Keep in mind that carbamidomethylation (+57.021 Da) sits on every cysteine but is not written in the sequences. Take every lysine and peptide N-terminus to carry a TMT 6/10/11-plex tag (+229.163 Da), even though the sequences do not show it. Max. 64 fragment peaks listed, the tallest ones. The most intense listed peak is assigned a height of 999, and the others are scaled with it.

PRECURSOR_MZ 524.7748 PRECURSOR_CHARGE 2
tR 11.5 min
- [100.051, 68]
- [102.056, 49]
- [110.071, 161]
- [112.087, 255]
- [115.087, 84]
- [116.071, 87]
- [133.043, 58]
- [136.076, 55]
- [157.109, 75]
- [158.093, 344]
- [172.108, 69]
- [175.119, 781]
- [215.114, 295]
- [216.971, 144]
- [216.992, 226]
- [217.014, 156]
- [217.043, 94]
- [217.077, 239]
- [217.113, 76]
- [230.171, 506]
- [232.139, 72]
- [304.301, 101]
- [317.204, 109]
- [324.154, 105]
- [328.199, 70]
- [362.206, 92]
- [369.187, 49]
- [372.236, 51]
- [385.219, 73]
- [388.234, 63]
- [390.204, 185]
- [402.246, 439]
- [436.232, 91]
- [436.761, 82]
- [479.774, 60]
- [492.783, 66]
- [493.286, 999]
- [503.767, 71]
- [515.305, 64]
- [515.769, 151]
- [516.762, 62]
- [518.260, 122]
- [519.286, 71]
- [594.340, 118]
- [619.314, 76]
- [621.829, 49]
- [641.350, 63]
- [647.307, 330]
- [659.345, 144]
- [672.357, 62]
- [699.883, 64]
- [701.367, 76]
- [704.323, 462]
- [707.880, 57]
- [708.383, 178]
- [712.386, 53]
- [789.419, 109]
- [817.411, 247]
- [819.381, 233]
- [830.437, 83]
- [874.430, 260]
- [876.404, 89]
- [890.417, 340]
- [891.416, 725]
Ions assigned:
175.119  y1
232.139  y2
402.246  y4
659.345  y6
390.204  b1
518.260  b2
647.307  b3
704.323  b4
817.411  b5
874.430  b6
157.109  y1-H2O
158.093  y1-NH3
215.114  y2-NH3
328.199  y3-NH3
385.219  y4-NH3
362.206  a1
619.314  a3
789.419  a5
515.769  parent-H2O(2+)
102.056  imm E
112.087  imm R-NH3
133.043  imm C(cam)
230.171  intact tag
Assignment: CQEGLGR [0.99]
Modified residues: only the fixed ones; Molecular formula: C39[13C]4H74N13[15N]O14S; Monoisotopic mass: 1047.5334 Da; Precursor error: +1.6 ppm; Share of listed intensity explained: 48%; Bonds covered: 6 of 6; Taxon: Rattus norvegicus; Observed mass: 1047.535 Da; Stretches of unproven order: none

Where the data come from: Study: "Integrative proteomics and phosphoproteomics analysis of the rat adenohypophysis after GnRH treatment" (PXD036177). Source organism: Rattus norvegicus. The sample: material: adenohypophysis; multiplexed conditions: negative control and GnRH (gonadorelin) treated. Proteins were digested with trypsin. Instrument: Q Exactive HF, HCD.